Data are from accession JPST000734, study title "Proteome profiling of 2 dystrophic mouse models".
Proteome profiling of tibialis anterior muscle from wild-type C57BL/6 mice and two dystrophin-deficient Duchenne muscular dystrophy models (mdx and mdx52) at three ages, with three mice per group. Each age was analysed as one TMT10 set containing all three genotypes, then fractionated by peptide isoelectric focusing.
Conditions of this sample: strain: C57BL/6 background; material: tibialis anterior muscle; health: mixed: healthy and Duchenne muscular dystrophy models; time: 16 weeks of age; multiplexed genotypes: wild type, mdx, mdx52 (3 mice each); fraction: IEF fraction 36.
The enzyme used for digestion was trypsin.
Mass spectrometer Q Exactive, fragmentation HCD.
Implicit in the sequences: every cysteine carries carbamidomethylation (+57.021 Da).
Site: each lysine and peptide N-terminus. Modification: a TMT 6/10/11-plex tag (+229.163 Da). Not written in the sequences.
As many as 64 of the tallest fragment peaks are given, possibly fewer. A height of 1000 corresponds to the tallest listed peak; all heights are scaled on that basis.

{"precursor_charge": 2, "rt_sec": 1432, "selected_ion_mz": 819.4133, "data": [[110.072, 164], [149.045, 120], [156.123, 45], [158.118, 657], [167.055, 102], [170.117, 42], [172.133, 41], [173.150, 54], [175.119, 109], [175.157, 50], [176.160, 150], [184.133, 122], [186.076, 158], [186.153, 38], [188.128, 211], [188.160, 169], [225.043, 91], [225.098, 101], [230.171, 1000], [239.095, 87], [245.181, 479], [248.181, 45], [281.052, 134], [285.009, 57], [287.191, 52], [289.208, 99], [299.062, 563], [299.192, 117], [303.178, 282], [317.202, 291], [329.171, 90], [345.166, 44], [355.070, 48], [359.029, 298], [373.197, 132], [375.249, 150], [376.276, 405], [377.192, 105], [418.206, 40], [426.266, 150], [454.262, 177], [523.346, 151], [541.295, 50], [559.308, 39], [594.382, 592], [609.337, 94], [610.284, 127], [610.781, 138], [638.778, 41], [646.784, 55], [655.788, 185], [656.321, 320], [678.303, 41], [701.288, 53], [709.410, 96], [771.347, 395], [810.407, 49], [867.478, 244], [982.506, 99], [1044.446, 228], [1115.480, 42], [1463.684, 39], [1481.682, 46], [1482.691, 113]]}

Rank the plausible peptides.
SHSDN(+0.98)GTDAFK
Estimated probability: 0.99

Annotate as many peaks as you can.
110.072 immonium H
230.171 whole tag
289.208 a1
317.202 b1
376.276 y1
426.266 a2
454.262 b2
523.346 y2
541.295 b3
594.382 y3
656.321 b4
709.410 y4
771.347 b5
810.407 precursor-H2O^2
867.478 y6
982.506 y7
1044.446 b8
1115.480 b9